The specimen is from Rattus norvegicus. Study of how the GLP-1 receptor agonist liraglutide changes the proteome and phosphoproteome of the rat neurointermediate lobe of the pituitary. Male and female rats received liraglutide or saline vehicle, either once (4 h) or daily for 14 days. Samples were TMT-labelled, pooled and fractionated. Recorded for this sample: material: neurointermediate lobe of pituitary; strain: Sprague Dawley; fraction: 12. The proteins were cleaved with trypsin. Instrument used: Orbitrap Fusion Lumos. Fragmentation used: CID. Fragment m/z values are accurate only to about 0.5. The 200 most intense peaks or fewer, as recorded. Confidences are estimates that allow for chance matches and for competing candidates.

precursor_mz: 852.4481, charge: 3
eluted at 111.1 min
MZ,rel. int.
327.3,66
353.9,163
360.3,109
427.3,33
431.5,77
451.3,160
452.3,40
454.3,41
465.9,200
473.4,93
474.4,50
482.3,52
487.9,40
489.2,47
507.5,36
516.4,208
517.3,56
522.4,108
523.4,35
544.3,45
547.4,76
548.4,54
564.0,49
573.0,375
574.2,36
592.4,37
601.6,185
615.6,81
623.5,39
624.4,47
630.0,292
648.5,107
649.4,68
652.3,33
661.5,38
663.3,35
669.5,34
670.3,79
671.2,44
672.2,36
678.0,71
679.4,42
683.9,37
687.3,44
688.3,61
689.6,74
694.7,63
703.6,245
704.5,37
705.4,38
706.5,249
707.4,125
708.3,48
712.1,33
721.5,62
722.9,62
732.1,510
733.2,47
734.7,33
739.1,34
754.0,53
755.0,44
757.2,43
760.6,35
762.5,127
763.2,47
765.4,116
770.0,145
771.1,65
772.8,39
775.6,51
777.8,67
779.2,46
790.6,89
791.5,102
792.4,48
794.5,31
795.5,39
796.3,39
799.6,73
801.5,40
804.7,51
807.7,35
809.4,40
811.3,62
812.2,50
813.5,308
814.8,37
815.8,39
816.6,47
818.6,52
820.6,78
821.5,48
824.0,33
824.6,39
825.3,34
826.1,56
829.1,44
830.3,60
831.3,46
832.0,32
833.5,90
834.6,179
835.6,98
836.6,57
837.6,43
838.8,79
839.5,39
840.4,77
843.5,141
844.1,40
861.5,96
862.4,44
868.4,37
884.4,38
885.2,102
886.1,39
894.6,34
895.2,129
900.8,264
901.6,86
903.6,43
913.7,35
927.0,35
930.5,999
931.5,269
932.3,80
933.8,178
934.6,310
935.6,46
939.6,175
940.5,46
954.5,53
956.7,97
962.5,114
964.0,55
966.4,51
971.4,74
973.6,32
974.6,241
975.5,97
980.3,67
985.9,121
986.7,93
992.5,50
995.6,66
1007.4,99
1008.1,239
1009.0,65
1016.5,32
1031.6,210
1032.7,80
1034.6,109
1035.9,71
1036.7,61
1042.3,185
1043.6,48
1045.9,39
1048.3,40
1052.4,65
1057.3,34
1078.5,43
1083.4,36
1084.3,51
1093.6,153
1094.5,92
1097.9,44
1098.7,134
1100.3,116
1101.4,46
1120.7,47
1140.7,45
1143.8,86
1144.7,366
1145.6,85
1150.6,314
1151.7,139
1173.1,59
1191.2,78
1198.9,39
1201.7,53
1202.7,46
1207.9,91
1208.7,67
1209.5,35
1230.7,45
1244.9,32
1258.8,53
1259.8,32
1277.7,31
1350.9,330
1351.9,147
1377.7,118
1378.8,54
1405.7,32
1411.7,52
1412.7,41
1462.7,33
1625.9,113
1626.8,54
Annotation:
* 930.5 = y9
* 732.1 = b12 2+
* 573.0 = b8 2+
* 1144.7 = b8
* 1150.6 = y11
* 813.5 = b13 2+
* 931.5 = y9 iso1
* 706.5 = y14 2+
* 703.6 = b11 2+
* 974.6 = b6
* 1031.6 = b7
* 465.9 = y9 2+
* 1042.3 = b18 2+
* 1093.6 = y10
* 843.5 = b5-H2O
* 1151.7 = y11 iso1
* 1098.7 = b19 2+
* 762.5 = y7 or a4
* 1625.9 = b13
* 360.3 = y3
* 648.5 = a3
* 791.5 = y16 2+
* 975.5 = b6 iso1
* 861.5 = b5
* 473.4 = y4
* 1094.5 = y10 iso1
* 833.5 = y8
* 790.6 = b4
* 1145.6 = b8 iso1
* 1032.7 = b7 iso1
* 547.4 = b2
* 1626.8 = b13 iso1
* 1258.8 = b10
* 1201.7 = b9
* 1411.7 = y14
* 1202.7 = b9 iso1
* 544.3 = y5
* 862.4 = b5 iso1
* 1412.7 = y14 iso1
* 1462.7 = b12
* 1405.7 = b11
* 1259.8 = b10 iso1
Sequence: (+304.21)-ELENALGIGGFGYPAM(+15.99)AAINAR
Chance of being right: 0.98
Mods: a TMTpro tag on the N-terminus and oxidation on M16 | Formula: C107[13C]7H180N28[15N]2O34S | Cleavages seen: 15 of 21 | Observed mass: 2554.322 Da | Cleavage: one end was not made by the enzyme | Order taken from the database: E1-L2, E3-N4, A15-A17, N20-R22